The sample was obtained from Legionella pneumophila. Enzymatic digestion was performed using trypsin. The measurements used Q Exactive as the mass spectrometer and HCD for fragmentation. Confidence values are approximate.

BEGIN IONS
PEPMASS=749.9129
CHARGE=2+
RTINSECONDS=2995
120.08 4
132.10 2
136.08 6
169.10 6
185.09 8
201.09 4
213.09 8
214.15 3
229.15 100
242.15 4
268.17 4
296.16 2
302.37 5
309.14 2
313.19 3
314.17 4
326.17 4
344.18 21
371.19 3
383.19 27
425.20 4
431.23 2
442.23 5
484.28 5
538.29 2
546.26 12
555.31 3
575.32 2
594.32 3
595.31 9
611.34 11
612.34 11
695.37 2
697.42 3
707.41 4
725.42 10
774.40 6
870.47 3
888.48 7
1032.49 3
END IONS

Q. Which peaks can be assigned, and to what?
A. 132.10 = y(1), 229.15 = y(2), 344.18 = y(3), 611.34 = y(6), 774.40 = y(7), 242.15 = b(2), 313.19 = b(3), 442.23 = b(4), 555.31 = b(5), 612.34 = b(6), 725.42 = b(7), 888.48 = b(8), 326.17 = y(3)-H2O, 296.16 = b(3)-NH3, 425.20 = b(4)-NH3, 538.29 = b(5)-NH3, 594.32 = b(6)-H2O, 595.31 = b(6)-NH3, 707.41 = b(7)-H2O, 870.47 = b(8)-H2O, 214.15 = a(2), 697.42 = a(7), 169.10 = int. PA, 185.09 = int. DP-CO, 201.09 = int. AE, 213.09 = int. DP, 268.17 = int. PAV, 314.17 = int. IAE, 371.19 = int. AELG, 383.19 = int. PAVD, 431.23 = int. GIYP, 136.08 = immonium Y

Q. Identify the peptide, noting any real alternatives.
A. QIAELGIYPAVDPL
Probability correct: 99%

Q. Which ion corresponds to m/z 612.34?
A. Peak at m/z 612.34, assigned b(6): the first 6 residues (QIAELG), charge 1+.

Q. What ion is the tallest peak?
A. m/z: 229.15 | Ion: y(2) | Description: the last 2 residues (PL), charge 1+

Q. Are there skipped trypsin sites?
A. No, none.